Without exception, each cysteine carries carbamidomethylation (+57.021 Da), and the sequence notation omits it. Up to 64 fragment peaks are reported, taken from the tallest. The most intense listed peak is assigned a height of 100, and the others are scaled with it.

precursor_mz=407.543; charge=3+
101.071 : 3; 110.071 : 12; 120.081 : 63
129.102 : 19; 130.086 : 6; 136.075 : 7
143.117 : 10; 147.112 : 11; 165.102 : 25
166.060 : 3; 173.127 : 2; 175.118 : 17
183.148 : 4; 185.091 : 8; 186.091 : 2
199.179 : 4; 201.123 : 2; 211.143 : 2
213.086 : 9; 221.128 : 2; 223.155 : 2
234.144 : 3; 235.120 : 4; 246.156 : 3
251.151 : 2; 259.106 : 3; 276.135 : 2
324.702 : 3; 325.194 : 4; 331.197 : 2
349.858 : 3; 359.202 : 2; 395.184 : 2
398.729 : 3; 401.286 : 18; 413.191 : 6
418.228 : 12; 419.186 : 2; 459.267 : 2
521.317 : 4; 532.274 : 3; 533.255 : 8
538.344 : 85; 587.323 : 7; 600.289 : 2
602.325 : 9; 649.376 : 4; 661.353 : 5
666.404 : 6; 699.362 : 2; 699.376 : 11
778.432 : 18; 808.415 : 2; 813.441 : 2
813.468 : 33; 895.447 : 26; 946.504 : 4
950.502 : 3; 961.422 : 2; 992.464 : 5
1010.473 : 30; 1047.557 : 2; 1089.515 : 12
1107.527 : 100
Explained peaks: 147.112 y1 | 234.144 y2 | 331.197 y3 | 418.228 y4 | 533.255 y5 | 661.353 y6 | 808.415 y7 | 895.447 y8 | 1010.473 y9 | 1107.527 y10 | 211.143 b2 | 129.102 y1-H2O | 130.086 y1-NH3 | 992.464 y9-H2O | 1089.515 y10-H2O | 183.148 a2 | 185.091 internal-SP | 213.086 internal-PD | 120.081 Imm-F
Sequences that fit:
* LPDSFKDSPSK: 0.99
Modified residues: none
Formula: C54H85N13O19
Theoretical neutral mass: 1219.6085 Da
Intensity explained: 48%
Backbone bonds with an ion: 10 of 10
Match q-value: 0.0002
Protein match: Stomatin (STOM, P27105)
Residues: 15-25
Protein's organism: Homo sapiens
Observed mass: 1219.607 Da

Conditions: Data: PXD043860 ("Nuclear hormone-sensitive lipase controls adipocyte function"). The analysed material came from Homo sapiens. Proteolysis was carried out with trypsin. MS/MS acquired on Q Exactive. Fragment peaks have been charge-reduced to 1+ wherever their charge could be determined.